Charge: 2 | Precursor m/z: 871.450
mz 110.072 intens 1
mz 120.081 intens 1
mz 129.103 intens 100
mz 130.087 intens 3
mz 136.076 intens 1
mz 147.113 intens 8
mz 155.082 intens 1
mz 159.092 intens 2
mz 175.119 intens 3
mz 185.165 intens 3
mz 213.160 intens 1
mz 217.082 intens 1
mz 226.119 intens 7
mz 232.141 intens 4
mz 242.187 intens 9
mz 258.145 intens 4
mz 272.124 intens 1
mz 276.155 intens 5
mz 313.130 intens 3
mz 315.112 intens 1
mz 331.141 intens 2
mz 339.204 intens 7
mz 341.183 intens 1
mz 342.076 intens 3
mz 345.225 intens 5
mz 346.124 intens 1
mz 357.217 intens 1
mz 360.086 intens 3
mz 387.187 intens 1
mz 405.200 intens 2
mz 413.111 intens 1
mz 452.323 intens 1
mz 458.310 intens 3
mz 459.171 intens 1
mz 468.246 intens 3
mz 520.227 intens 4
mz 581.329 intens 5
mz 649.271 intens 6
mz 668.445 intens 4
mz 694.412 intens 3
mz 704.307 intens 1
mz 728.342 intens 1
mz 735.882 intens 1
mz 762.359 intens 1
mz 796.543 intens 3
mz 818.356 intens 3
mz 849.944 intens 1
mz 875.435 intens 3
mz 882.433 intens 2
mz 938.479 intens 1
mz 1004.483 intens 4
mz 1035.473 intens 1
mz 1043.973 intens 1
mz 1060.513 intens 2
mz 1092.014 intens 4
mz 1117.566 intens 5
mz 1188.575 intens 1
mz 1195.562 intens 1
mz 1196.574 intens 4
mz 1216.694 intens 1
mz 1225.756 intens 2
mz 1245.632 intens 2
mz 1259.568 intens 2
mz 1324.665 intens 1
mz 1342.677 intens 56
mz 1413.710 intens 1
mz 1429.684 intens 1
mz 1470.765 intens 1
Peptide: (carb)-DIKPQLELIEDEEK
Probability correct: 0.99
Close rivals: -
Modifications: carbamylation on the N-terminus
Theoretical neutral mass: 1740.8782 Da
Bonds covered: 12 of 13
Measured neutral mass: 1740.885 Da
Annotation: y1-H2O (129.103); y11 (1342.677); y1 (147.113); internal PQL (339.204); y5 (649.271); y9 (1117.566); internal PQLEL (581.329); y2 (276.155); y4 (520.227); y2-H2O (258.145); y8 (1004.483); internal PQLE (468.246); y7 (875.435); internal PQLELI (694.412); y1-NH3 (130.087); y3 (405.200); y10 (1245.632); b2 (272.124); y11-H2O (1324.665); y6 (762.359); y3-H2O (387.187); y12++ (735.882); y12 (1470.765)

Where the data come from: The analysed material came from Homo sapiens. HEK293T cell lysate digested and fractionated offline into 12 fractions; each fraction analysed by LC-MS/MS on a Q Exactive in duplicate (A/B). Sample conditions: strain: HEK293T; material: cells; method: Q Exactive, data-dependent MS/MS. Digestion protease: trypsin. Fragmentation was done with HCD.